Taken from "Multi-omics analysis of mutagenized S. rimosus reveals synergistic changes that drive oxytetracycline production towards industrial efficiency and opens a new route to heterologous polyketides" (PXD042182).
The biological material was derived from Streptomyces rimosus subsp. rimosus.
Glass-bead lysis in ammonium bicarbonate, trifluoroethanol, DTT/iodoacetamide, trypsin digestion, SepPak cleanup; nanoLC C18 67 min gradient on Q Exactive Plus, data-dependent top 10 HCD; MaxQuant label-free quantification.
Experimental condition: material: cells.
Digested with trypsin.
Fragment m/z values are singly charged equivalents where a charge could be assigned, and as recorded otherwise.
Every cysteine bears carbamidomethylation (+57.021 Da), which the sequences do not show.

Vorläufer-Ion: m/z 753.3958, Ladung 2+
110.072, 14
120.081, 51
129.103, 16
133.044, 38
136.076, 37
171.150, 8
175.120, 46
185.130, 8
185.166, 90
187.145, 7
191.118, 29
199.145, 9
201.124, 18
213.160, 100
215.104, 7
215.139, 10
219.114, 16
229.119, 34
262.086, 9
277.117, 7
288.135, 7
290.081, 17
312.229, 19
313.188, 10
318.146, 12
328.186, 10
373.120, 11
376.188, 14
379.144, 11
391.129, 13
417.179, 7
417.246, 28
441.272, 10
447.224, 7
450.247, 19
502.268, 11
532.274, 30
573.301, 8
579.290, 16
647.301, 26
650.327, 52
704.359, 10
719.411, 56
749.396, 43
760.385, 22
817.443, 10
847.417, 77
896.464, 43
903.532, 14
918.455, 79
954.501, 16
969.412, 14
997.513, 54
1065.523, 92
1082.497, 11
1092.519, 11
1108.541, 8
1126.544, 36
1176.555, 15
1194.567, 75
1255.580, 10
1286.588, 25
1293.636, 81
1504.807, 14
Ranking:
1) IVVEFASIDDLER (99%)
Mods: none
Formula: C67H108N16O23
Precursor mass error: -0.2 ppm
Explained intensity: 58%
Measured neutral mass: 1504.777 Da
Marked peaks: 175.120 y1; 417.246 y3; 532.274 y4; 647.301 y5; 760.385 y6; 847.417 y7; 918.455 y8; 1065.523 y9; 1194.567 y10; 1293.636 y11; 213.160 b2; 312.229 b3; 441.272 b4; 1176.555 y10-H2O; 185.166 a2; 171.150 internal-VV-CO; 191.118 internal-FA-CO; 199.145 internal-VV; 201.124 internal-SI; 219.114 internal-FA; 229.119 internal-VE; 277.117 internal-EF; 328.186 internal-VVE; 376.188 internal-VEF; 447.224 internal-VEFA; 120.081 imm(F)